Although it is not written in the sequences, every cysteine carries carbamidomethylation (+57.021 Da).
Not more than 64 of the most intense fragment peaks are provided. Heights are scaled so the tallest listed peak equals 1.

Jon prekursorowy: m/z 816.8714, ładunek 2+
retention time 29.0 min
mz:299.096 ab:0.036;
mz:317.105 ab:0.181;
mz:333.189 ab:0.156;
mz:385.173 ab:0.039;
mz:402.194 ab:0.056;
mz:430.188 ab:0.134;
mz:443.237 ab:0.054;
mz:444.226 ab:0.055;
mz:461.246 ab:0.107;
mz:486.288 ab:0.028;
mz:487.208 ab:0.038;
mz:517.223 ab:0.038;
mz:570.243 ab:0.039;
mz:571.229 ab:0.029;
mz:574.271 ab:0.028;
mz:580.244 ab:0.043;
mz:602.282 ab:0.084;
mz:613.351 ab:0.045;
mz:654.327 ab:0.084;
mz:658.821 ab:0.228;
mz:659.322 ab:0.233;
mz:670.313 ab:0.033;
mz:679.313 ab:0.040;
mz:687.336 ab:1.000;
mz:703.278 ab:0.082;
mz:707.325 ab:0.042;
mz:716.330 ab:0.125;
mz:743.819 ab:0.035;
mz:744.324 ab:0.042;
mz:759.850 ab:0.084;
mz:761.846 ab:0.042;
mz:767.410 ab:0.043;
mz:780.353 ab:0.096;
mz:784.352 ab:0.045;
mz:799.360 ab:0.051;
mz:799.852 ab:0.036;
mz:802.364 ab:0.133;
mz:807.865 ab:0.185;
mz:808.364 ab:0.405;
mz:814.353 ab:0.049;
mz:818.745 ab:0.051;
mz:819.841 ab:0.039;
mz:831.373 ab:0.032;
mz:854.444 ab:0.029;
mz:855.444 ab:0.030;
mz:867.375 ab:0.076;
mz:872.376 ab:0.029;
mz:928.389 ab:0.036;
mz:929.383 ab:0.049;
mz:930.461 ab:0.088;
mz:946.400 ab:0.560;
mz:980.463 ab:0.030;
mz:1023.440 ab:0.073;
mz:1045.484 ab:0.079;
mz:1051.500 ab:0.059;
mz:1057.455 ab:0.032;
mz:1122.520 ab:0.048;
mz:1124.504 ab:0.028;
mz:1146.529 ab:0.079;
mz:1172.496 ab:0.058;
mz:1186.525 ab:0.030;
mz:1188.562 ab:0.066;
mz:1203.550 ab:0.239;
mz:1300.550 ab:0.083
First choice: NSDIGTDKDPEQWK (0.99)
Modified residues: none
Formula: C69H105N19O27
Calculated monoisotopic mass: 1631.7427 Da
Matched intensity: 80%
Cleavages seen: 12 of 13
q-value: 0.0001
Cleavage: one end was not made by the enzyme
Ion assignments:
mz:299.096 ab:0.036 "b3-H2O";
mz:317.105 ab:0.181 "b3";
mz:333.189 ab:0.156 "y2";
mz:385.173 ab:0.039 "unassigned";
mz:402.194 ab:0.056 "a4";
mz:430.188 ab:0.134 "b4";
mz:443.237 ab:0.054 "y3-H2O";
mz:444.226 ab:0.055 "unassigned";
mz:461.246 ab:0.107 "y3";
mz:486.288 ab:0.028 "unassigned";
mz:487.208 ab:0.038 "b5";
mz:517.223 ab:0.038 "unassigned";
mz:570.243 ab:0.039 "b6-H2O";
mz:571.229 ab:0.029 "b6-NH3";
mz:574.271 ab:0.028 "unassigned";
mz:580.244 ab:0.043 "unassigned";
mz:602.282 ab:0.084 "y10^2";
mz:613.351 ab:0.045 "unassigned";
mz:654.327 ab:0.084 "unassigned";
mz:658.821 ab:0.228 "y11^2";
mz:659.322 ab:0.233 "y11^2 13C";
mz:670.313 ab:0.033 "y5-NH3";
mz:679.313 ab:0.040 "unassigned";
mz:687.336 ab:1.000 "y5";
mz:703.278 ab:0.082 "b7";
mz:707.325 ab:0.042 "y12-H2O^2";
mz:716.330 ab:0.125 "y12^2";
mz:743.819 ab:0.035 "b13^2";
mz:744.324 ab:0.042 "b13^2 13C";
mz:759.850 ab:0.084 "y13^2";
mz:761.846 ab:0.042 "unassigned";
mz:767.410 ab:0.043 "unassigned";
mz:780.353 ab:0.096 "unassigned";
mz:784.352 ab:0.045 "y6-H2O";
mz:799.360 ab:0.051 "unassigned";
mz:799.852 ab:0.036 "unassigned";
mz:802.364 ab:0.133 "y6";
mz:807.865 ab:0.185 "parent-H2O^2";
mz:808.364 ab:0.405 "parent-NH3^2";
mz:814.353 ab:0.049 "b8-NH3";
mz:818.745 ab:0.051 "unassigned";
mz:819.841 ab:0.039 "unassigned";
mz:831.373 ab:0.032 "b8";
mz:854.444 ab:0.029 "unassigned";
mz:855.444 ab:0.030 "unassigned";
mz:867.375 ab:0.076 "unassigned";
mz:872.376 ab:0.029 "unassigned";
mz:928.389 ab:0.036 "b9-H2O";
mz:929.383 ab:0.049 "b9-NH3";
mz:930.461 ab:0.088 "y7";
mz:946.400 ab:0.560 "b9";
mz:980.463 ab:0.030 "unassigned";
mz:1023.440 ab:0.073 "unassigned";
mz:1045.484 ab:0.079 "y8";
mz:1051.500 ab:0.059 "unassigned";
mz:1057.455 ab:0.032 "unassigned";
mz:1122.520 ab:0.048 "unassigned";
mz:1124.504 ab:0.028 "unassigned";
mz:1146.529 ab:0.079 "y9";
mz:1172.496 ab:0.058 "b11";
mz:1186.525 ab:0.030 "y10-NH3";
mz:1188.562 ab:0.066 "unassigned";
mz:1203.550 ab:0.239 "y10";
mz:1300.550 ab:0.083 "b12"

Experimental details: Sample details: organism: Macaca fascicularis; material: sperm. Protein digestion was performed with trypsin. Instrument = timsTOF Pro.